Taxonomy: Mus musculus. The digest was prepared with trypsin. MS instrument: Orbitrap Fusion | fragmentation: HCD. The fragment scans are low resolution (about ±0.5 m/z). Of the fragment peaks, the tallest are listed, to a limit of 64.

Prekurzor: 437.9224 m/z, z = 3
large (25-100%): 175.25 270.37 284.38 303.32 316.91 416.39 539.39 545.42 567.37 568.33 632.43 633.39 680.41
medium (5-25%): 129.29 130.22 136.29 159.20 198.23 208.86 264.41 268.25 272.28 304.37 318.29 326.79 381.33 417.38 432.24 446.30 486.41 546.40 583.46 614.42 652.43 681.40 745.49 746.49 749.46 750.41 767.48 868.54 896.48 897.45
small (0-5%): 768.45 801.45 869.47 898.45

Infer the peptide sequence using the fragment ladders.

With m/z 437.9224 and charge 3+, the precursor has a neutral mass of 1310.745 Da.

The y series goes from the C-terminus, and its starting value is water plus a proton (19.018):
y1 175.25: +156.23 = R
y2 303.32: +128.07 = K/Q
y3 416.39: +113.07 = L/I
y4 545.42: +129.03 = E
y5 632.43: +87.01 = S
y6 745.49: +113.06 = L/I
Beyond the last y ion, up to the whole peptide (MH+): 566.26 = a stretch of undetermined residues

Take a proton (1.007) as the start and read the b series from the N-terminus:
b? 268.25: +267.24 = a stretch of undetermined residues
b? 381.33: +113.08 = L/I
b? 567.37: +186.04 = W
b? 680.41: +113.04 = L/I
b? 767.48: +87.07 = S
b? 896.48: +129.00 = E
Delta (MH+ - H2O - last b): 397.26 = a stretch of undetermined residues

Sequence with mass gaps: (267.24 Da)LWLSEL(K/Q)R. L = Leu or Ile.

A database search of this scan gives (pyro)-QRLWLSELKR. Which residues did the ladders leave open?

267.24 = (pyro)-QR (calculated 267.133)
Its calculated mass is 1310.746 Da, and the precursor gives 1310.745.

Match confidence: almost certain
Peak assignments:
159.20  imm W
175.25  y1
208.86  y3++
268.25  b2
284.38  b4++
303.32  y2
316.91  y5++
381.33  b3
416.39  y3
417.38  y3 13C
432.24  precursor-H2O+++
539.39  a4
545.42  y4
546.40  y4 13C
567.37  b4
568.33  b4 13C
614.42  y5-H2O
632.43  y5
633.39  y5 13C
680.41  b5
681.40  b5 13C
745.49  y6
746.49  y6 13C
749.46  b6-H2O
767.48  b6
768.45  b6 13C
868.54  a7
896.48  b7
897.45  b7 13C